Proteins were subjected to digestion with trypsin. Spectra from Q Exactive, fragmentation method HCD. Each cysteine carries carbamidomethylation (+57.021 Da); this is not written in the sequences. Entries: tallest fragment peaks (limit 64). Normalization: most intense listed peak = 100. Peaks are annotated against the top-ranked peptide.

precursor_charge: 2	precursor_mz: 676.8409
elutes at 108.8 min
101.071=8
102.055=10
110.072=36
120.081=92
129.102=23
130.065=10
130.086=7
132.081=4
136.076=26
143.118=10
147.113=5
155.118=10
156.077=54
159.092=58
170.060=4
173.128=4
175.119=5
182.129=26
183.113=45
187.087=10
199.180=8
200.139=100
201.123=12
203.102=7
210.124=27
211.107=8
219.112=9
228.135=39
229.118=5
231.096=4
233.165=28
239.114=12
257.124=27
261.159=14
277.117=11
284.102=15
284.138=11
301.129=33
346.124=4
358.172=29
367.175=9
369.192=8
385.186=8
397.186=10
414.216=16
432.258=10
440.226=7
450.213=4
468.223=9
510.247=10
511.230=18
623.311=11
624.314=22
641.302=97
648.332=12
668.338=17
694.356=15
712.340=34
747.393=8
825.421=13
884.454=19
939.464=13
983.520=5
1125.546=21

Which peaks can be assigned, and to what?
156.077  y1
257.124  y2
358.172  y3
641.302  y5
712.340  y6
825.421  y7
939.464  y8
1125.546  y9
228.135  b2
414.216  b3
239.114  y2-18
210.124  b2-18
211.107  b2-17
397.186  b3-17
510.247  b4-18
511.230  b4-17
624.314  b5-17
101.071  a1
200.139  a2
203.102  internal TT
284.138  internal PW
301.129  internal WN
367.175  internal PWT-18
385.186  internal PWT
110.072  imm(H)
159.092  imm(W)

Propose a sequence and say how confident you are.
QVWNLAPWTTH
Estimated confidence: 99%